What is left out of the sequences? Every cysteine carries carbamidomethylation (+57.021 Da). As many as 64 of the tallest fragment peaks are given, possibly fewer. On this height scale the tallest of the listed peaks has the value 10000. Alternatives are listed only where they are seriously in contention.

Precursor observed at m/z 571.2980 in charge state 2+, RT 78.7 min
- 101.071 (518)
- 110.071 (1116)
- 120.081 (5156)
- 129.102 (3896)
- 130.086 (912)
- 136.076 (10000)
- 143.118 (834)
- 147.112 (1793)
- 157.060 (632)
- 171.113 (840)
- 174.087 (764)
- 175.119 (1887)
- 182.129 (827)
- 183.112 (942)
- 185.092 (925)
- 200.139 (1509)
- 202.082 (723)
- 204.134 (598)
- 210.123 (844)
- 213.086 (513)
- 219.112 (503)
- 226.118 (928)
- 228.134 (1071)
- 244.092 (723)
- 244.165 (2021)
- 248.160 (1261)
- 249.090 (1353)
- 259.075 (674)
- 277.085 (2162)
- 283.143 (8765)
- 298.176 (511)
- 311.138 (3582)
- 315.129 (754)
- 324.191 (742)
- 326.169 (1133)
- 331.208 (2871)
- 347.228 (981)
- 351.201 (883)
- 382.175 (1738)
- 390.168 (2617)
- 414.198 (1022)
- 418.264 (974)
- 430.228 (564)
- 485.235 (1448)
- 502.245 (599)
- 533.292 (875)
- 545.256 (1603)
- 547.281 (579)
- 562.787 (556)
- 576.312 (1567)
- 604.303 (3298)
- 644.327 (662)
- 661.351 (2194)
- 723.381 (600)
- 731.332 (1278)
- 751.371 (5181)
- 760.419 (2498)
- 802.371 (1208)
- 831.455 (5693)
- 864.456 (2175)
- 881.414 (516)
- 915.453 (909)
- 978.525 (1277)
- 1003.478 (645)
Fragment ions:
147.11: y1
248.16: y2
347.23: y3
418.26: y4
533.29: y5
661.35: y6
760.42: y7
831.46: y8
978.53: y9
311.14: b2
382.18: b3
129.10: y1-H2O
130.09: y1-NH3
644.33: y6-NH3
283.14: a2
562.79: parent-NH3++
143.12: int(AV-CO)
171.11: int(AV)
200.14: int(VQ-CO)
219.11: int(FA)
228.13: int(VQ)
244.09: int(QD)
315.13: int(QDA)
414.20: int(AVQD)
101.07: immonium Q
120.08: immonium F
136.08: immonium Y
Possible identities:
  YFAVQDAVTK | 99%
PTMs: none
Theoretical neutral mass: 1140.5815 Da
Mass error: -0.1 ppm
Cleavages seen: 9 of 9
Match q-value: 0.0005
Observed mass: 1140.581 Da

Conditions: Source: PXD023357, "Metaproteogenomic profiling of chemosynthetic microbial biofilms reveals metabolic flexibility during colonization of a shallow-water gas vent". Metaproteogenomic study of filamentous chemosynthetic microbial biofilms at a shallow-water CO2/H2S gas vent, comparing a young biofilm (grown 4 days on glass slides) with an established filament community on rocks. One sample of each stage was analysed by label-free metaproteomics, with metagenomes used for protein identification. Experimental condition: organism: microbial mat metagenome (Epsilon- and Gammaproteobacteria); material: filamentous microbial biofilm; setting: shallow-water marine gas vent, about 3 m depth; extract: total protein, Laemmli buffer and urea, in-gel trypsin digest; method: label-free nanoLC-MS/MS, C18, Q Exactive HF, data-dependent acquisition. For digestion, trypsin was used.